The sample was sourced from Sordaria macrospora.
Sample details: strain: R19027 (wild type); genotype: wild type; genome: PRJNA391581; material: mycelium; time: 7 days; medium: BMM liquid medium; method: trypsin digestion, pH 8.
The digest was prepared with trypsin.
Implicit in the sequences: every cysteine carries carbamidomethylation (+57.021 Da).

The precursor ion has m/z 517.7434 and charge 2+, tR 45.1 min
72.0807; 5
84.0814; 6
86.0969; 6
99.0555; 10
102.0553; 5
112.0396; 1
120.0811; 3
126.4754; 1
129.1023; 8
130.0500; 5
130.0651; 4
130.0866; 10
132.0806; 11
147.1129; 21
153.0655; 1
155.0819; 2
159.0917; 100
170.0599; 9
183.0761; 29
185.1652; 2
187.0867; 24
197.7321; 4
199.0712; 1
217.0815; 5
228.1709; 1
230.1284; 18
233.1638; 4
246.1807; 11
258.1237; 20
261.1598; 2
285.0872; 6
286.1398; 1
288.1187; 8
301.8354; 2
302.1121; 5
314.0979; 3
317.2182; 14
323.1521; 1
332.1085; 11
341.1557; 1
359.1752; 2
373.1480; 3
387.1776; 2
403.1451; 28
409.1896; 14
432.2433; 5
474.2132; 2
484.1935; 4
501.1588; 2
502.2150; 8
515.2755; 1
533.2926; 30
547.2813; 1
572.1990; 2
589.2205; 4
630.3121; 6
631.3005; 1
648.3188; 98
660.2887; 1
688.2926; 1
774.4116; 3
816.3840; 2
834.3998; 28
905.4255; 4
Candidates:
1) [Acetyl]-SAWDTDAVK (confidence 99%)
Modifications: acetylation on the N-terminus
Elemental formula: C45H67N11O17
Calculated mass: 1033.4716 Da
Precursor error: +0.6 ppm
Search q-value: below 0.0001
Source protein: Multiprotein-bridging factor 1 (SMACR_06575, A0A8S8ZZY7)
Protein positions: 2-10
Species: Sordaria macrospora
Stretches of unproven order: none
Matched peaks: imm(W) = 159.09; y6+ = 648.32; y5+ = 533.29; b2-H2O+ = 183.08; y7+ = 834.40; internal-DTDA = 403.15; y1+ = 147.11; internal-AW = 258.12; internal-AW-CO = 230.13; y3+ = 317.22; y7-NH3++ = 409.19; y2+ = 246.18; internal-DTD = 332.11; y1-NH3+ = 130.09; y1-H2O+ = 129.10; internal-TDA = 288.12; y6-H2O+ = 630.31; imm(K-NH3) = 84.08; internal-WD = 302.11; a1+ = 102.06; internal-DT = 217.08; imm(V) = 72.08; y4+ = 432.24; b1+ = 130.05; internal-AWD = 373.15; internal-DTD-H2O = 314.10; a3+ = 359.18; y7-H2O+ = 816.38; y2-H2O+ = 228.17; internal-DAV = 286.14; internal-DT-H2O = 199.07